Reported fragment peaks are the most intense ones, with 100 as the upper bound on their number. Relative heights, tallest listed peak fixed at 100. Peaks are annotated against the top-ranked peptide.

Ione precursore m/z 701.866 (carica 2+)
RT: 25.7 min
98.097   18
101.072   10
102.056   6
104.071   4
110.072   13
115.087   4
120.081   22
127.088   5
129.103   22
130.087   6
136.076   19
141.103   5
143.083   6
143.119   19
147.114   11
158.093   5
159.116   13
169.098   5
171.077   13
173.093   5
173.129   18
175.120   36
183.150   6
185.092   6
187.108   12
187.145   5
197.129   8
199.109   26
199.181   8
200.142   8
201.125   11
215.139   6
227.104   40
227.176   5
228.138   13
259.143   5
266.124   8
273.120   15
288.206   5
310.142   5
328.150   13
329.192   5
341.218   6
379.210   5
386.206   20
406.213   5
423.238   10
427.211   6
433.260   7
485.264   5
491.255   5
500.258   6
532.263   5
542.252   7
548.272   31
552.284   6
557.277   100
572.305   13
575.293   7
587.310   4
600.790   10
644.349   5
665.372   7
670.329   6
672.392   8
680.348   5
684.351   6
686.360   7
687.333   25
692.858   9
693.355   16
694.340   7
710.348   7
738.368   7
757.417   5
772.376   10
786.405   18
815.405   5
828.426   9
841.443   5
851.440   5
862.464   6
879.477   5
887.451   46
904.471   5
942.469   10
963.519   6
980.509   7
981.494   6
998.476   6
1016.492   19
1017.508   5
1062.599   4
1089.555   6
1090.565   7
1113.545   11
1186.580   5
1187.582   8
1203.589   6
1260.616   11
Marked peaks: y1 +R at 175.120, y3 +FT at 423.238, y4 +E at 552.284, y5 +I at 665.372, y6 +Y at 828.426, y7 +N at 942.469, y8 +F at 1089.555, y9 +N at 1203.589, y10 +G at 1260.616, b2 +K[Methyl]G at 200.142, b5 +NFN at 575.293, b6 +Y at 738.368, b7 +I at 851.440, b8 +E at 980.509, y1-17 at 158.093, y2-17 at 259.143, y3-17 at 406.213, y9-17 at 1186.580, b5-18 at 557.277, parent-18(2+) at 692.858, parent-17(2+) at 693.355, int. IEFT at 491.255, immonium E at 102.056, immonium F at 120.081, immonium Y at 136.076, y8 13C at 1090.565, y9-17 13C at 1187.582
Candidates:
  K[Methyl]GNFNYIEFTR, probability 90%
PTMs: methylation on K1
Matched intensity: 32%
Bonds covered: 9 of 10

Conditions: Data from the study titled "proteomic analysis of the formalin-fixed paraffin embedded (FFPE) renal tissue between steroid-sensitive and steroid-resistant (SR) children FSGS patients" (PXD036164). Material from Homo sapiens was analysed. Conditions of this sample: material: kidney biopsy, formalin-fixed paraffin-embedded; clinical group: focal segmental glomerulosclerosis (children). Peptides were produced with trypsin as the protease. MS2 spectra: HCD, acquired on Q Exactive HF.